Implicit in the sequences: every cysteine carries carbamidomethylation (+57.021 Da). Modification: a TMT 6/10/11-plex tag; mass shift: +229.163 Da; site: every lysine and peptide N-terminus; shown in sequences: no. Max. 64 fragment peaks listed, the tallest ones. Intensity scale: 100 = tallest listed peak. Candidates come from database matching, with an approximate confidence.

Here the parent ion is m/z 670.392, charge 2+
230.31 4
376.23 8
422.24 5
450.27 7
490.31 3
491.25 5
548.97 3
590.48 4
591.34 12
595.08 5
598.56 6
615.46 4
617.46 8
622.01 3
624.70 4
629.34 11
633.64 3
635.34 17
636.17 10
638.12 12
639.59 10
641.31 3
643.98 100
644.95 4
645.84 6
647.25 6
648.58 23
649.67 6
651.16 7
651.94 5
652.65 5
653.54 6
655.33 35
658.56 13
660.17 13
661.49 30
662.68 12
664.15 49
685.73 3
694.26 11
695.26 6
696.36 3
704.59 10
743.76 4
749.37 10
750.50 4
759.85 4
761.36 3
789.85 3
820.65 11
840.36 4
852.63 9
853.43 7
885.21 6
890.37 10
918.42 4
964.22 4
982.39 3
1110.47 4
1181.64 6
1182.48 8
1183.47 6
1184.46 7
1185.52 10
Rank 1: GYWLTNK
ID confidence: 0.90
Modified residues: only the fixed ones
Formula: C58[13C]8H100N12[15N]2O15
Intensity explained: 15%
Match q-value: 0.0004
Observed mass: 1338.769 Da
Order not shown by the fragments: G1-Y2
Assignments: 376.23 [y1], 422.24 [a2], 450.27 [b2], 490.31 [y2], 591.34 [y3], 661.49 [parent-H2O++], 704.59 [y4], 749.37 [b4], 750.50 [b4 13C], 890.37 [y5]

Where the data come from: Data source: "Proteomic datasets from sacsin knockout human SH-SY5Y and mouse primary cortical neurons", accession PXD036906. Material from Mus musculus was analysed. The proteins were cleaved with trypsin. Fragmentation by CID. Low-resolution MS/MS; allow 0.5 m/z on fragment masses.